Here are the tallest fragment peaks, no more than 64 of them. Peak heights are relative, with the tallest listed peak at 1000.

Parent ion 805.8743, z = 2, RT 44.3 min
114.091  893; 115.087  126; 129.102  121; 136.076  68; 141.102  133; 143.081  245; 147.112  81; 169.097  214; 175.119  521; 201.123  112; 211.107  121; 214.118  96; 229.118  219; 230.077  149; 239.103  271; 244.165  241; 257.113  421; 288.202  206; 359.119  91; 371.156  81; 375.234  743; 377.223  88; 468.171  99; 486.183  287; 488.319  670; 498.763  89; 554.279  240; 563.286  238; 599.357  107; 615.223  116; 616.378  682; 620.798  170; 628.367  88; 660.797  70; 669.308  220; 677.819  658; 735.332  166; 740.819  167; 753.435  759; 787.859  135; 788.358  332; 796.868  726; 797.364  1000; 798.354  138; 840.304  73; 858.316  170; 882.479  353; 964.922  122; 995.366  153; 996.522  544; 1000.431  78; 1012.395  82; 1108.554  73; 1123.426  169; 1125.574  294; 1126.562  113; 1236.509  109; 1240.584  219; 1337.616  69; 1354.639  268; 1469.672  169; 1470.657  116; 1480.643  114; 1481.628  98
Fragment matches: 175.119 -> y1 | 288.202 -> y2 | 375.234 -> y3 | 488.319 -> y4 | 616.378 -> y5 | 753.435 -> y6 | 377.223 -> y6++ | 882.479 -> y7 | 996.522 -> y8 | 498.763 -> y8++ | 1125.574 -> y9 | 563.286 -> y9++ | 1240.584 -> y10 | 620.798 -> y10++ | 1354.639 -> y11 | 677.819 -> y11++ | 1469.672 -> y12 | 735.332 -> y12++ | 257.113 -> b2 | 371.156 -> b3 | 486.183 -> b4 | 615.223 -> b5 | 858.316 -> b7 | 995.366 -> b8 | 1123.426 -> b9 | 1236.509 -> b10 | 599.357 -> y5-NH3 | 554.279 -> y9-H2O++ | 1337.616 -> y11-NH3 | 669.308 -> y11-NH3++ | 239.103 -> b2-H2O | 468.171 -> b4-H2O | 840.304 -> b7-H2O | 114.091 -> a1 | 229.118 -> a2 | 796.868 -> parent-H2O++ | 797.364 -> parent-NH3++ | 201.123 -> int. LS | 230.077 -> int. DN | 359.119 -> int. NDE
Shortlist:
* [+42.0106]-VDNDENEHQLSLR (confidence 99%)
Modifications: acetylation on the N-terminus; Molecular formula: C65H103N21O27; Monoisotopic mass: 1609.7332 Da; Mass error: +0.5 ppm; Organism: Homo sapiens; Measured neutral mass: 1609.734 Da

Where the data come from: Sample organism: Homo sapiens. Sample details: material: cultured cells; medium: RPMI 1640 with 10% fetal calf serum. Cleaved with trypsin. Peptide fragmentation: HCD.